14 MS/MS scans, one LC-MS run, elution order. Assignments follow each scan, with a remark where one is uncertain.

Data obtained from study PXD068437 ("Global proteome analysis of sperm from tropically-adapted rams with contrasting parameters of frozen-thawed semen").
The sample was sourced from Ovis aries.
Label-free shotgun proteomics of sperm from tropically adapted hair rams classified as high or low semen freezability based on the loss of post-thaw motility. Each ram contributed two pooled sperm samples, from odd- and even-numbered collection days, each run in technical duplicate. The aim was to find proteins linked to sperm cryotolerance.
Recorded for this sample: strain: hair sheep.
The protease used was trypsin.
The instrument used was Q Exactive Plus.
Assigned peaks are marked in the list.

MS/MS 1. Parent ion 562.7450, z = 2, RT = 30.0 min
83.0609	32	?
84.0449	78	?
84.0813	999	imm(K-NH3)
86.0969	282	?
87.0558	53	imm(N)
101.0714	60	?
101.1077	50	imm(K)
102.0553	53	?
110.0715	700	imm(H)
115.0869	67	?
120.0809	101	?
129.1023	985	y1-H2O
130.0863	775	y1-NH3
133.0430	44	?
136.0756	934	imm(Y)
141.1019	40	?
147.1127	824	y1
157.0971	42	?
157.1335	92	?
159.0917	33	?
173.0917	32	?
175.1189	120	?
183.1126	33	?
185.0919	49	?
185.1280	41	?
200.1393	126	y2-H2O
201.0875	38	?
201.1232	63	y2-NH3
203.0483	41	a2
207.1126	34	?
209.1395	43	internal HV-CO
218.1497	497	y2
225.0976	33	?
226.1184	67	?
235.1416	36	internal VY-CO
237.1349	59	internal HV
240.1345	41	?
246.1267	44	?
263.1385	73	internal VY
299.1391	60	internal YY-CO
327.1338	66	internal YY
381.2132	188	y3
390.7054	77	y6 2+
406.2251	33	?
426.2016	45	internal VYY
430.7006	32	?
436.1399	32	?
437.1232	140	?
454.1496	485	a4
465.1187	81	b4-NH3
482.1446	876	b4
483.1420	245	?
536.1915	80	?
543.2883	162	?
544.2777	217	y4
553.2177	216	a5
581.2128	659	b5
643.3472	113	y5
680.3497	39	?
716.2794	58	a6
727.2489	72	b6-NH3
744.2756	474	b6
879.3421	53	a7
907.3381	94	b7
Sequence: C[Pyro-carbamidomethyl]SNHVYYAK
ID confidence: leaning

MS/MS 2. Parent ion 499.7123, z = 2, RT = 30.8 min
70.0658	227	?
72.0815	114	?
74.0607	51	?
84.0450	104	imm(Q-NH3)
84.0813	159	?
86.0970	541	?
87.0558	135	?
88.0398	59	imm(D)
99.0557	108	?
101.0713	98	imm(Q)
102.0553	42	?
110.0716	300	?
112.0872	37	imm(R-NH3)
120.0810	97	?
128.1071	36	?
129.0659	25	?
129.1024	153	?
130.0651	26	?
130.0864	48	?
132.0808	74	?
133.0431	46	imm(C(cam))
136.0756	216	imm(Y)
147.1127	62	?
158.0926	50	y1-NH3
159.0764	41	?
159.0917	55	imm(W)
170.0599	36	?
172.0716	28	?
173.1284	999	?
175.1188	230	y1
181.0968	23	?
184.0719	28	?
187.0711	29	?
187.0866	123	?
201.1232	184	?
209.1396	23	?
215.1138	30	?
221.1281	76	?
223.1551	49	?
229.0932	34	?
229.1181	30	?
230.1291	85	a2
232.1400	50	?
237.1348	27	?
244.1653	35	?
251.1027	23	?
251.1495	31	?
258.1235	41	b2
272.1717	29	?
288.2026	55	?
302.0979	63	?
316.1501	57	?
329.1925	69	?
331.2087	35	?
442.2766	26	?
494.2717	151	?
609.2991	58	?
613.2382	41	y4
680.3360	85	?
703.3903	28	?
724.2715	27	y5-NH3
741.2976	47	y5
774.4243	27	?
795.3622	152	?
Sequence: AWQYC[Carbamidomethyl]DR
ID confidence: tentative

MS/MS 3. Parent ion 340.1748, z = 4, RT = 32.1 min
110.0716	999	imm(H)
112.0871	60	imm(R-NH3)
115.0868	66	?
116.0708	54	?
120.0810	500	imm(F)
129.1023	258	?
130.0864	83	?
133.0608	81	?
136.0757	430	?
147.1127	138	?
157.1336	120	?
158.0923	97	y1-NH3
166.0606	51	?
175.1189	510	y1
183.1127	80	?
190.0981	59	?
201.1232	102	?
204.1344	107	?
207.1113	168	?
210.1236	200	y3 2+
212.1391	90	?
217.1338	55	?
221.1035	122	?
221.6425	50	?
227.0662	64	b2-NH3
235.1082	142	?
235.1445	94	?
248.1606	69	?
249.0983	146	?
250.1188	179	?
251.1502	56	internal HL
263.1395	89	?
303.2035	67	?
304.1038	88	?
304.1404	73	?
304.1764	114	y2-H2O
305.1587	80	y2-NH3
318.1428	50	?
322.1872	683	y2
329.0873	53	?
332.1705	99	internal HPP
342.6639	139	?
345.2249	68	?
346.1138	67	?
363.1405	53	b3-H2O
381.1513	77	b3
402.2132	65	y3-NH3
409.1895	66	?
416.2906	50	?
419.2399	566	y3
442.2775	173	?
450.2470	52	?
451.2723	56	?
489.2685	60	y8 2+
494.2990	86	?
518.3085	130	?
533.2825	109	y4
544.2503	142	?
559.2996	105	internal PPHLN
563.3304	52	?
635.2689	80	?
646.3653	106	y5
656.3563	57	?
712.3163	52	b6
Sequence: DQHPPHLNPFR
ID confidence: confident

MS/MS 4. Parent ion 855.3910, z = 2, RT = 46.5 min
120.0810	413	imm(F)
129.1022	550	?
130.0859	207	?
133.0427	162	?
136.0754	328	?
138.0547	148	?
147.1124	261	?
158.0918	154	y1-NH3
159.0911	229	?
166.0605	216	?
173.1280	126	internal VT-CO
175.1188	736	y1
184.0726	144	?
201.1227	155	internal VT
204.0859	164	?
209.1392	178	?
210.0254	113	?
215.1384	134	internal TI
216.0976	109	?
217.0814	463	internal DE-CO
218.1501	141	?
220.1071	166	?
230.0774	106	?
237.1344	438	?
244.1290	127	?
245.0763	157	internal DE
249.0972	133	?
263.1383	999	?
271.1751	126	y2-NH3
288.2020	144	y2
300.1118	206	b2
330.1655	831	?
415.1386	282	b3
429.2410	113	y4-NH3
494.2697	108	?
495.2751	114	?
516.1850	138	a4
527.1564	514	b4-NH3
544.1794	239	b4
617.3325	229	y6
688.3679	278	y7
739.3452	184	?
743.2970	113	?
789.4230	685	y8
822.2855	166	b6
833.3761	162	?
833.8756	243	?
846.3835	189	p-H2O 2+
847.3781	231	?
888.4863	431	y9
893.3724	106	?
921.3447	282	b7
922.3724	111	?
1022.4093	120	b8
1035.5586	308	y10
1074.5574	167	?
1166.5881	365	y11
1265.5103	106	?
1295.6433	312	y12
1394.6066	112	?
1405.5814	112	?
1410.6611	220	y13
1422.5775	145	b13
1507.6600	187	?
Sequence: C[Pyro-carbamidomethyl]RDEMFVTAGNGTIR
ID confidence: leaning

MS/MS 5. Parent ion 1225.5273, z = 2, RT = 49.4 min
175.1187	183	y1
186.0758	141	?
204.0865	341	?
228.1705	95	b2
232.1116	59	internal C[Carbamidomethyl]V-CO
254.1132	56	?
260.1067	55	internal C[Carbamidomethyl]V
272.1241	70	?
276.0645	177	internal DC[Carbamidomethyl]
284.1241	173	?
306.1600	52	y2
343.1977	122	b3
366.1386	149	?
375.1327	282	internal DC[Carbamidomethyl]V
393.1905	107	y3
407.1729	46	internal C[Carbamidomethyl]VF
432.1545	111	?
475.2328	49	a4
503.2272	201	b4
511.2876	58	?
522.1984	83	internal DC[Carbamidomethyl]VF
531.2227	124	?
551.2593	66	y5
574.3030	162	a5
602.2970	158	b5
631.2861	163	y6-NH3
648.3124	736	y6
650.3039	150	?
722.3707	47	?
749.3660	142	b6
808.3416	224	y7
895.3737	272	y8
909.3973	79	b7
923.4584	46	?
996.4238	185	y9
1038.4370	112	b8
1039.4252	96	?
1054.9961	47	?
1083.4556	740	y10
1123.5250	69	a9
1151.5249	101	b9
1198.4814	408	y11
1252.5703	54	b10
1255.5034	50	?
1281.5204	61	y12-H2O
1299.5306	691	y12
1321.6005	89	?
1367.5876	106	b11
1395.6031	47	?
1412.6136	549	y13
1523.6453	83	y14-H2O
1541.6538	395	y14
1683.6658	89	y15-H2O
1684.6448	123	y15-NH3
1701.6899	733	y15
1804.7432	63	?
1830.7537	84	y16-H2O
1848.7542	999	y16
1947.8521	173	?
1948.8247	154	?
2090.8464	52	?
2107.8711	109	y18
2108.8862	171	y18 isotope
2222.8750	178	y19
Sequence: VKDC[Carbamidomethyl]VFC[Carbamidomethyl]ELTDSTSC[Carbamidomethyl]PGTSMR
ID confidence: confident

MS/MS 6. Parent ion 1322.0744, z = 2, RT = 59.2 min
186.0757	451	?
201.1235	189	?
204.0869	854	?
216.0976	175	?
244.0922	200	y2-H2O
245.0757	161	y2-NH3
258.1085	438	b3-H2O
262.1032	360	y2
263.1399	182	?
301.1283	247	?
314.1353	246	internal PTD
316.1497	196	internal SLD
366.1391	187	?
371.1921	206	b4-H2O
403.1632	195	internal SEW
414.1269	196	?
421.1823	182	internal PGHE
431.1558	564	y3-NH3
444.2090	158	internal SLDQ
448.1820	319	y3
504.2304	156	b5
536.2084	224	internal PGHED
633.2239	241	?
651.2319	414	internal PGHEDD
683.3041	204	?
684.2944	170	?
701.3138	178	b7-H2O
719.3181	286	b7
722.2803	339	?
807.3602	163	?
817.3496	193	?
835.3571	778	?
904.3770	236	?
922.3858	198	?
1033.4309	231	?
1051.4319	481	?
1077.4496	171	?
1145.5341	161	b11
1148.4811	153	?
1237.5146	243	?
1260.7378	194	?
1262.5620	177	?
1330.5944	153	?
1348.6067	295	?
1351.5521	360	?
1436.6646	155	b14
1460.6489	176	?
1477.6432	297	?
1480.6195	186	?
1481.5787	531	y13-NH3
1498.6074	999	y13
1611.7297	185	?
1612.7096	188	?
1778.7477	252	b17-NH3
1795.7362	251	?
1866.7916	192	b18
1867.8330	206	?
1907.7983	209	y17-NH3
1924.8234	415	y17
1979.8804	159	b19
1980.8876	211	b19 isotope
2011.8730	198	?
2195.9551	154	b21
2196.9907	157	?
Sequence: STSLDQSPTDIPGHEDDALSEWNE
ID confidence: fairly confident

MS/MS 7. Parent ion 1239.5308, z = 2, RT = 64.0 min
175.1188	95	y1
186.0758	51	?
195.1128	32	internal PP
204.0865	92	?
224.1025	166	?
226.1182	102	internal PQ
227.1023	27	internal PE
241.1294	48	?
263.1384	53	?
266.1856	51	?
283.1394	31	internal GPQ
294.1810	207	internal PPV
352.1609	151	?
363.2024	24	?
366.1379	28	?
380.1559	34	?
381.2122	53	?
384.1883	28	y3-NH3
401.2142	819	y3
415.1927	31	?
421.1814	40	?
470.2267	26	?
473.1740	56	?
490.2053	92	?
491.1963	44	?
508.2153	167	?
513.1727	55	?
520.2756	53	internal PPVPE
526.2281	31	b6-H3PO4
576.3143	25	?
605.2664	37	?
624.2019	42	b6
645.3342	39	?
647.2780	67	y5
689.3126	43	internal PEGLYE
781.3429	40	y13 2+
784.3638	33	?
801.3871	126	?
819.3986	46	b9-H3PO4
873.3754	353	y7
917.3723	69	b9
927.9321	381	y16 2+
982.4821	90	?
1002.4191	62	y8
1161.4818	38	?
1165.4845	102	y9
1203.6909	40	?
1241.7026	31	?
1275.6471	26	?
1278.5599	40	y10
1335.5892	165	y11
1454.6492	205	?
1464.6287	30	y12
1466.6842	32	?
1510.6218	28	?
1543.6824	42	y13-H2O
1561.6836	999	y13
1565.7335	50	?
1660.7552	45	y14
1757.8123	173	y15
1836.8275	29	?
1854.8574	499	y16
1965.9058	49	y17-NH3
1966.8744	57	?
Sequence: S[Phospho]SSGPQPPVPEGLYEPEMDPER
ID confidence: tentative
Lower-ranked matches: SSS[Phospho]GPQPPVPEGLYEPEMDPER (doubtful); SS[Phospho]SGPQPPVPEGLYEPEMDPER (doubtful)
The fragments leave the site open.

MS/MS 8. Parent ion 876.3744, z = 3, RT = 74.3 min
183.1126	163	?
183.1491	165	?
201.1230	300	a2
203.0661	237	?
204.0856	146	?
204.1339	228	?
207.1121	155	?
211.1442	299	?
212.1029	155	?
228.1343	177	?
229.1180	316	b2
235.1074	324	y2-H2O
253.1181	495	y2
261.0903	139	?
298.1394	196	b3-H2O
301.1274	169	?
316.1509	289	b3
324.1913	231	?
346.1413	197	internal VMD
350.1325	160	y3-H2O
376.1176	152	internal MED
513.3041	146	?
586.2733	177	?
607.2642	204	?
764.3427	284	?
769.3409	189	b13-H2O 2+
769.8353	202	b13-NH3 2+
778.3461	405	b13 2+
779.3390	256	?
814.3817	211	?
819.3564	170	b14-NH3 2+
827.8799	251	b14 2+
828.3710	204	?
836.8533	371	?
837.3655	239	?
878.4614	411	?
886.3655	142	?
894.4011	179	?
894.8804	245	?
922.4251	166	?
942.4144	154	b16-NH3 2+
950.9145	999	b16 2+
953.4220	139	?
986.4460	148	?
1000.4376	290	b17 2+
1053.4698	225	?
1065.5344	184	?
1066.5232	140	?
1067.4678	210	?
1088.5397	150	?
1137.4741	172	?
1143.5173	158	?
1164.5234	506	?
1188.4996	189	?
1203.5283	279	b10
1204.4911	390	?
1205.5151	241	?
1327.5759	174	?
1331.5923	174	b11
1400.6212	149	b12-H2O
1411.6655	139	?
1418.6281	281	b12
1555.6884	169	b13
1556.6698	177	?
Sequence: IDSLMENDREQSHVMDVMEDSF
ID confidence: fairly confident

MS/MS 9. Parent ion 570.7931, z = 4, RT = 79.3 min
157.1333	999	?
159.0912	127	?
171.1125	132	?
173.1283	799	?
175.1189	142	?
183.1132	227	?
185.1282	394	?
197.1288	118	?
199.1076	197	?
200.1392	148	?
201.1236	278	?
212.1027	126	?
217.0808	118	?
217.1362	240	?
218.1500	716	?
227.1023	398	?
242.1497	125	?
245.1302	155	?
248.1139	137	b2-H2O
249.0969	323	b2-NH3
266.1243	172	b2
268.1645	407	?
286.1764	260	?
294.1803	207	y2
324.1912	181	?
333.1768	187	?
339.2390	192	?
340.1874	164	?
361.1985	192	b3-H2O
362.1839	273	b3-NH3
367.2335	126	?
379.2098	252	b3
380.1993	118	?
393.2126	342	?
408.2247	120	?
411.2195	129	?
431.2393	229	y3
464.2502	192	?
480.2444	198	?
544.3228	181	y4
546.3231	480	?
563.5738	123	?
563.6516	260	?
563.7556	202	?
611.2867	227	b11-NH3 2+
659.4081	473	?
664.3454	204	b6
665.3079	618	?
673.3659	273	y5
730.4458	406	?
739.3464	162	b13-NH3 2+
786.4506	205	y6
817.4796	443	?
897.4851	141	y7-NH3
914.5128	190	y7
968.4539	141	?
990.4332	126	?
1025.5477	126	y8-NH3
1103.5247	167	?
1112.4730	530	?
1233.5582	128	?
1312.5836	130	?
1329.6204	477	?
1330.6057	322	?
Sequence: QHLIN[Deamidated]GNSEMLQQIELHFK
ID confidence: leaning
Lower-ranked matches: QHLINGN[Deamidated]SEMLQQIELHFK (doubtful)

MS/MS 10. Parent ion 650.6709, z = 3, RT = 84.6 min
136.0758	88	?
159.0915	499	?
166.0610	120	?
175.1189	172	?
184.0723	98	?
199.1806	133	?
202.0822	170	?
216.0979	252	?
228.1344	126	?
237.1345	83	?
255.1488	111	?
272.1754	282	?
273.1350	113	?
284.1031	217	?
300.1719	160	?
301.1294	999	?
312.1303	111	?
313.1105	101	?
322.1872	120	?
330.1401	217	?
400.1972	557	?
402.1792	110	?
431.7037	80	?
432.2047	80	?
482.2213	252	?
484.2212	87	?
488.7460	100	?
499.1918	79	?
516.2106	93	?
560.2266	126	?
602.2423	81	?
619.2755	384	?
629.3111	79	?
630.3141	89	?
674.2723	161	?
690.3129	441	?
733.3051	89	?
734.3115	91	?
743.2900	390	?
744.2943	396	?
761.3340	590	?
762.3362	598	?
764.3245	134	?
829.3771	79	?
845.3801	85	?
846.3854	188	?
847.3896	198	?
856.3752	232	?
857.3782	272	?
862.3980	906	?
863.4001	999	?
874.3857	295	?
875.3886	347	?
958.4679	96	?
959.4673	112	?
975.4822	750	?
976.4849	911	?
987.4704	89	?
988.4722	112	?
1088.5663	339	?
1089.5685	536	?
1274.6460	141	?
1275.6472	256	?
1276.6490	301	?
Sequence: none found

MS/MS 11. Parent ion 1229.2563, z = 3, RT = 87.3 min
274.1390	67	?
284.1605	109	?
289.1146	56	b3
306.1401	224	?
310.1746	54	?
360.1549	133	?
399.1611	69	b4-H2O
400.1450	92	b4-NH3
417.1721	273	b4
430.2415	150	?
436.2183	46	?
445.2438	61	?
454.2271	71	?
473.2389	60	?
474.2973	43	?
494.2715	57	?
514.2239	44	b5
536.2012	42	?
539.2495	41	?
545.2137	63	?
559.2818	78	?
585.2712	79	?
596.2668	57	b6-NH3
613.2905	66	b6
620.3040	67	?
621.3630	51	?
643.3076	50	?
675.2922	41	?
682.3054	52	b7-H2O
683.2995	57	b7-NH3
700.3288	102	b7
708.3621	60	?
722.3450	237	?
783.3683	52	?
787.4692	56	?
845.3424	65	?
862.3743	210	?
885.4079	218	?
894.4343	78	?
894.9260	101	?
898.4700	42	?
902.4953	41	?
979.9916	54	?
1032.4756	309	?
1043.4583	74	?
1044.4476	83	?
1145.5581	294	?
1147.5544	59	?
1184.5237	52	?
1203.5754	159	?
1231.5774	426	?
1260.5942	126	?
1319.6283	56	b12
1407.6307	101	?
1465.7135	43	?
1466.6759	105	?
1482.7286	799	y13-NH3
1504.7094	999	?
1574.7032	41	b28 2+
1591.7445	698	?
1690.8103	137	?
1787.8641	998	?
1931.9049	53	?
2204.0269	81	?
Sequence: SSNQPVSPFDIFYYERPSATSDSTDRLSFKDK isolated at M+1
ID confidence: tentative

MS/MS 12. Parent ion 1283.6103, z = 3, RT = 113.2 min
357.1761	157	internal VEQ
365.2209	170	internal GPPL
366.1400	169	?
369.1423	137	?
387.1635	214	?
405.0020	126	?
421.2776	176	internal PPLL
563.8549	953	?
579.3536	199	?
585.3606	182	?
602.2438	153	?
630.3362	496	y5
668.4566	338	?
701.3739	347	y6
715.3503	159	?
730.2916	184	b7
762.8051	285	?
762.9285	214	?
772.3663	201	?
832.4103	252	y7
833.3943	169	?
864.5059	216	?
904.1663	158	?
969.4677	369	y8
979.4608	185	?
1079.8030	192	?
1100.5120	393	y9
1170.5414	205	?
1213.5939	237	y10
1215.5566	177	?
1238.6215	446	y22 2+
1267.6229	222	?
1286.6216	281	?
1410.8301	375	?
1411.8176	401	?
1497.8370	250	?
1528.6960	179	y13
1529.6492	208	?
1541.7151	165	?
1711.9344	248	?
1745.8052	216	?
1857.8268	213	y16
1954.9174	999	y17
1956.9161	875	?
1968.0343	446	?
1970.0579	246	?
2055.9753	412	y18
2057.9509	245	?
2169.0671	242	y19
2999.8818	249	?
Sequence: ADEGVEEVEQEVGPPLLTPLSEDAEIMHMAPWTAR isolated at M+2
ID confidence: tentative
Lower-ranked matches: ADEGVEEVEQ[Deamidated]EVGPPLLTPLSEDAEIMHMAPWTAR isolated at M+1 (doubtful)
Either deamidation, or the instrument picked a heavier isotope.

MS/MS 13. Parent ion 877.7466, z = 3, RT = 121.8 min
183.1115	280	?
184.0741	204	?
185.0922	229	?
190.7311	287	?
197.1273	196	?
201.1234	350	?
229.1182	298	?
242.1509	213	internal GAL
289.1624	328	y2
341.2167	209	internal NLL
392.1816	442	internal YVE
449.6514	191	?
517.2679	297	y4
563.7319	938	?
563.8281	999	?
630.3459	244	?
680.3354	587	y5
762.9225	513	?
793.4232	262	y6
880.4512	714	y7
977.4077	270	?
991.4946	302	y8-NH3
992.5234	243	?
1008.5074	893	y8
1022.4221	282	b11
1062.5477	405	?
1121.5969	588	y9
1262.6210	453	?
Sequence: TMGDGALGGFDMENLLQSLYVENR isolated at M+1
ID confidence: fairly confident

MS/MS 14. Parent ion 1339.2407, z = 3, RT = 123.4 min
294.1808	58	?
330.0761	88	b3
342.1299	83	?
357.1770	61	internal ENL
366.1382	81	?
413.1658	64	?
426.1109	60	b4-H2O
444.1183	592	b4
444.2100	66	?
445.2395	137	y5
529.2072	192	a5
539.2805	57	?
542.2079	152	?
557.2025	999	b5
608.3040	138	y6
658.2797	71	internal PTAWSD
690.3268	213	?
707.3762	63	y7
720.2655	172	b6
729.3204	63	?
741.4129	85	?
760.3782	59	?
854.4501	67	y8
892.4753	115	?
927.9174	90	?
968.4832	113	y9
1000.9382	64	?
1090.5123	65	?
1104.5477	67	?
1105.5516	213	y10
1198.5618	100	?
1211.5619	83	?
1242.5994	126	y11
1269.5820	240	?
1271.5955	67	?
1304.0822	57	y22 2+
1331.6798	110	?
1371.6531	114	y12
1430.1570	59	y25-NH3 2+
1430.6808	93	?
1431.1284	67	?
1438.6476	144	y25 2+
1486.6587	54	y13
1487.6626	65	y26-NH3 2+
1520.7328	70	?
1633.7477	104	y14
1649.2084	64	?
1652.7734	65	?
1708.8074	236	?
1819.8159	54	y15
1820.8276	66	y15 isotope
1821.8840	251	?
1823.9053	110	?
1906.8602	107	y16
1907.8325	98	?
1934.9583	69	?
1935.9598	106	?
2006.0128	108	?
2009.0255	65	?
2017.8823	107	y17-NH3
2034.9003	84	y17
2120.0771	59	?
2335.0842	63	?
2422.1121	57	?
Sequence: C[Pyro-carbamidomethyl]GENLYMSSDPTAWSDAIQSWFDEHHNFVYGSGPK
ID confidence: leaning